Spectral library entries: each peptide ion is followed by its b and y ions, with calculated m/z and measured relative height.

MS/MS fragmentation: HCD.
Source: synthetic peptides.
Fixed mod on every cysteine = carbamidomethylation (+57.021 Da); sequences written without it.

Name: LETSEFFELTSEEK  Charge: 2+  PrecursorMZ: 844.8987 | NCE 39
147.113 20 "y1"
243.134 100 "b2"
276.155 35 "y2"
344.182 14 "b3"
405.198 9 "y3"
431.214 3 "b4"
492.230 60 "y4"
560.256 6 "b5"
593.278 54 "y5"
706.362 33 "y6"
835.404 27 "y7"
982.473 23 "y8"
1129.541 13 "y9"
1258.584 6 "y10"
1345.616 2 "y11"
1446.663 3 "y12"

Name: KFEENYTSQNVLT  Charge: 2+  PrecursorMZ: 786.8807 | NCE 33
120.066 14 "y1"
233.150 100 "y2"
276.171 14 "b2"
405.213 23 "b3"
456.709 41 "b7²⁺"
500.225 8 "b8²⁺"
534.256 24 "b4"
564.254 12 "b9²⁺"
621.275 65 "b10²⁺"
648.299 39 "b5"
670.810 67 "b11²⁺"
811.362 82 "b6"
912.410 74 "b7"
999.442 44 "b8"
1127.500 64 "b9"
1241.543 97 "b10"
1340.612 28 "b11"

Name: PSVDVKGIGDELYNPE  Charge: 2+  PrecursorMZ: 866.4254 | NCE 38
148.060 3 "y1"
185.092 9 "b2"
245.113 100 "y2"
284.160 3 "b3"
359.156 5 "y3"
399.187 28 "b4"
484.756 2 "b10²⁺"
498.256 10 "b5"
549.277 3 "b11²⁺"
626.351 4 "b6"
683.372 6 "b7"
796.456 3 "b8"
968.505 2 "b10"
1097.547 5 "b11"
1210.631 3 "b12"

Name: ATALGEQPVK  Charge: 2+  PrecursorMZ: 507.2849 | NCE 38
147.113 26 "y1"
173.092 29 "b2"
244.129 6 "b3"
246.181 9 "y2"
343.234 100 "y3"
385.724 3 "y7²⁺"
414.235 1 "b5"
471.293 9 "y4"
600.335 6 "y5"
657.357 84 "y6"
770.441 37 "y7"
841.478 28 "y8"
942.525 2 "y9"

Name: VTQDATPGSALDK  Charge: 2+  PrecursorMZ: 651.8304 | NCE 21
147.113 4 "y1"
201.123 17 "b2"
262.140 6 "y2"
329.182 6 "b3"
375.224 4 "y3"
444.209 15 "b4"
446.261 4 "y4"
515.246 20 "b5"
551.772 93 "y11²⁺"
590.314 4 "y6"
602.296 37 "y12²⁺"
616.294 28 "b6"
687.367 100 "y7"
788.415 39 "y8"
859.452 17 "y9"
974.479 30 "y10"
1102.537 13 "y11"

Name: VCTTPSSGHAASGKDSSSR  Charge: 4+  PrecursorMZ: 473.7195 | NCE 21
260.106 27 "b2"
361.154 1 "b3"
436.215 2 "y4"
445.208 1 "y14³⁺"
447.717 1 "y9²⁺"
462.202 1 "b4"
477.559 100 "y15³⁺"
483.236 4 "y10²⁺"
486.221 1 "b15³⁺"
511.241 20 "y16³⁺"
544.924 29 "y17³⁺"
551.242 2 "y5"
580.276 2 "y12²⁺"
598.267 27 "y18³⁺"
623.792 2 "y13²⁺"
667.308 2 "y14²⁺"
715.835 39 "y15²⁺"
766.358 4 "y16²⁺"

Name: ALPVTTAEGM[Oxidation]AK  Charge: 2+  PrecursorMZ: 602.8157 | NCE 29
185.128 6 "b2"
218.150 1 "y2"
282.181 4 "b3"
422.207 7 "y4"
510.755 100 "y10²⁺"
551.249 7 "y5"
567.297 2 "y11²⁺"
622.286 12 "y6"
723.334 18 "y7"
824.382 76 "y8"
923.450 13 "y9"
1020.503 22 "y10"